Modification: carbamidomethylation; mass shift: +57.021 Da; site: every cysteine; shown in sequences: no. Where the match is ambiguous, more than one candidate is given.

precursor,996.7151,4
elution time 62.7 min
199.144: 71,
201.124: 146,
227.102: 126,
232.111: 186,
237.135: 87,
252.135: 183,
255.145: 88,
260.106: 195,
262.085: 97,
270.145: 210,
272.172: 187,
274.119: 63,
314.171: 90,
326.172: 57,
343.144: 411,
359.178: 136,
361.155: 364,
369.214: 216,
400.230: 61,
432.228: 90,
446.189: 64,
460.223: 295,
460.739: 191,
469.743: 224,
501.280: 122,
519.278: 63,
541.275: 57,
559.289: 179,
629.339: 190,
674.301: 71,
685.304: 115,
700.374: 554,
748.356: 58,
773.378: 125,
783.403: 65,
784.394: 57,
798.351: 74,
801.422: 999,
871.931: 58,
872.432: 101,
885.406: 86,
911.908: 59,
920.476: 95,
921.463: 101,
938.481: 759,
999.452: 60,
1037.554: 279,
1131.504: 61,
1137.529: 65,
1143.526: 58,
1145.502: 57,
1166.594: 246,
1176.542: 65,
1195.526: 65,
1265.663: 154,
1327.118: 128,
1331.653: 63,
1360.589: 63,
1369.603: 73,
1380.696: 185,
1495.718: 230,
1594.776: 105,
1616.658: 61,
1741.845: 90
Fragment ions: 272.17 is y2 +PR | 400.23 is y3 +Q | 501.28 is y4 +T | 629.34 is y5 +Q | 700.37 is y6 +A | 801.42 is y7 +T | 938.48 is y8 +H | 469.74 is y8++ | 1037.55 is y9 +V | 519.28 is y9++ | 1166.59 is y10 +E | 1265.66 is y11 +V | 1380.70 is y12 +D | 1495.72 is y13 +D | 748.36 is y13++ | 1594.78 is y14 +V | 1741.85 is y15 +F | 1327.12 is y22++ | 201.12 is b2 +VT | 361.16 is b3 +C | 460.22 is b4 +V | 559.29 is b5 +V | 773.38 is b7 +VD | 1331.65 is b12 | 798.35 is b14++ +PE(ca) | 911.91 is b16++ +VQ | 1195.53 is b20++ | 255.15 is y2-NH3 | 783.40 is y7-H2O | 784.39 is y7-NH3 | 920.48 is y8-H2O | 921.46 is y8-NH3 | 460.74 is y8-H2O++ | 343.14 is b3-H2O | 541.28 is b5-H2O | 432.23 is a4 | 199.14 is internal VV | 232.11 is internal CV-CO | 237.14 is internal VH | 260.11 is internal CV | 262.09 is internal TC | 274.12 is internal SW | 314.17 is internal VVD | 359.18 is internal CVV | 446.19 is internal SKDD
Sequence: VTCVVVDISKDDPEVQFSWFVDDVEVHTAQTQPR with a calcium ion in place of two protons (+37.947 Da); the site is not settled
Confidence: probable
Precursor neutral mass: 3982.831 Da

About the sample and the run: Protein digestion was performed with trypsin. Setup: Q Exactive, HCD.